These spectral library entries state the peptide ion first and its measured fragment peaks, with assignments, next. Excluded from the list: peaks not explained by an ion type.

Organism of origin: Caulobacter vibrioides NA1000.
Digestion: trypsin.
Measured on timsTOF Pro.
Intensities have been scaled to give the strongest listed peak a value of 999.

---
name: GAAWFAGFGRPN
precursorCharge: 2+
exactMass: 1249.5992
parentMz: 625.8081
peak_mz: [334.156,386.213,433.226,443.231,462.211,515.244,517.752,590.309,604.286,647.322,661.296,701.341,718.360,848.408,865.404,865.432,1021.503]
RelativeIntensity: [65,169,91,199,76,72,90,227,148,284,68,255,999,158,115,901,101]
assignment: ["int(WF)","y3","y8^2","y4","int(WFAG)","b5-H2O","y9-NH3^2","y5","b6","y6","b7","y7-NH3","y7","y8-NH3","b9","y8","b10"]
Estimated probability: 99%

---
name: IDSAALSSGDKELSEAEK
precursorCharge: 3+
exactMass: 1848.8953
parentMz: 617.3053
peak_mz: [347.199,369.175,387.188,430.231,458.223,563.263,640.308,676.349,767.887,860.410,1392.686,1463.721,1621.785,1736.821]
RelativeIntensity: [40,41,58,50,61,38,173,67,126,130,249,355,766,999]
assignment: ["y3","b4-H2O","b4","a5","b5","y5","y12^2","y6","y15^2","y17-NH3^2","y13","y14","y16","y17"]
Estimated probability: 99%

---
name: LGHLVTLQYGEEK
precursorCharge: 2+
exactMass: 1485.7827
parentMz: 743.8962
peak_mz: [308.170,393.262,421.255,462.220,520.325,621.368,625.284,687.357,716.444,734.453,734.893,736.314,753.344,862.513,866.425,967.473,1025.568,1066.542,1179.629,1180.631,1211.631,1316.688,1373.711,1486.789]
RelativeIntensity: [89,35,54,22,105,41,61,21,22,12,14,10,48,30,33,110,13,182,33,42,13,168,48,999]
assignment: ["b3","a4","b4","y4","b5","b6","y5","y12^2","b7-H2O","b7","precursor-H2O^2","y6-NH3","y6","b8","y7","y8","b9","y9","y10","y10+i","b11","y11","y12","precursor"]
Estimated probability: 99%